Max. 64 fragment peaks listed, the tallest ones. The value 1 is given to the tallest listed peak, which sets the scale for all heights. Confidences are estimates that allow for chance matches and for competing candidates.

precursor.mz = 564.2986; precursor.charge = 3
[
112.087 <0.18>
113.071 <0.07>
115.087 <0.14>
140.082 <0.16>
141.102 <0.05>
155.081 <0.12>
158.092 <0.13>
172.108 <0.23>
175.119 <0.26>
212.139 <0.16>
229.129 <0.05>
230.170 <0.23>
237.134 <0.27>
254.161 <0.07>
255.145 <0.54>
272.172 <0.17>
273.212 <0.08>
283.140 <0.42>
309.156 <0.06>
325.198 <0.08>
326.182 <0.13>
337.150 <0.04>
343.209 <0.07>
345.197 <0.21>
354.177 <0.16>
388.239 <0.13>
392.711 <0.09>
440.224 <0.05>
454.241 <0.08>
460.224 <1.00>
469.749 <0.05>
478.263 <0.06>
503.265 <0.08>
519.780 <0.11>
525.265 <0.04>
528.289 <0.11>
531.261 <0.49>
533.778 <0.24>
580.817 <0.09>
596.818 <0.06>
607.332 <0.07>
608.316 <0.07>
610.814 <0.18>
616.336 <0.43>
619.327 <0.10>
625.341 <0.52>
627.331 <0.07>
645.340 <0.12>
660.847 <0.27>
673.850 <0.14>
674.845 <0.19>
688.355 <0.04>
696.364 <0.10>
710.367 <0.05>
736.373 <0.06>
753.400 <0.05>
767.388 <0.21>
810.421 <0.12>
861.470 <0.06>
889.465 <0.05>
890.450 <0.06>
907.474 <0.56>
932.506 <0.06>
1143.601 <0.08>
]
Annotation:
* 112.087 = R-NH3 immonium
* 155.081 = PG internal
* 158.092 = y1-NH3+
* 172.108 = y3++
* 175.119 = y1+
* 230.170 = whole tag
* 254.161 = y2-H2O+
* 255.145 = y2-NH3+
* 272.172 = y2+
* 283.140 = PGQ internal
* 325.198 = y3-H2O+
* 326.182 = y3-NH3+
* 343.209 = y3+
* 345.197 = b1+
* 354.177 = PGQA internal
* 392.711 = b5++
* 440.224 = DAPR internal
* 454.241 = y9++
* 460.224 = b2+
* 469.749 = b7++
* 503.265 = a3+
* 525.265 = b8-NH3++
* 528.289 = y5+
* 531.261 = b3+
* 533.778 = b8++
* 580.817 = y11++
* 608.316 = y6-NH3+
* 610.814 = b10++
* 616.336 = y12++
* 625.341 = y6+
* 673.850 = y13++
* 674.845 = b11++
* 710.367 = b12++
* 736.373 = y7-NH3+
* 753.400 = y7+
* 767.388 = b5-NH3+
* 810.421 = y8+
* 890.450 = y9-NH3+
* 907.474 = y9+
* 1143.601 = y11-NH3+
Plausible peptides: {"[TMT6plex]-DDAPRPGQPGQAPR": "99%"}
Modified residues: a TMT 6/10/11-plex tag on the N-terminus; Formula: C68[13C]4H116N23[15N]O23; Theoretical neutral mass: 1689.8750 Da; Explained intensity: 77%; Bonds covered: 12 of 13; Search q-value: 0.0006; Order not fixed by the main ion series: P4-R5

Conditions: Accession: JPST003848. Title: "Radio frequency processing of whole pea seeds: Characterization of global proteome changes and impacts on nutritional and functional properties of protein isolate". Material from Lathyrus oleraceus subsp. oleraceus was analysed. Yellow pea seeds were treated with radio frequency processing and the protein isolate was analysed by TMT-labelled global proteomics. Runs are fractions of two TMT plexes; the mixed conditions are labelled within each run. Recorded for this sample: material: seed protein isolate. The digest was prepared with trypsin. MS/MS on Q Exactive, fragmentation by HCD.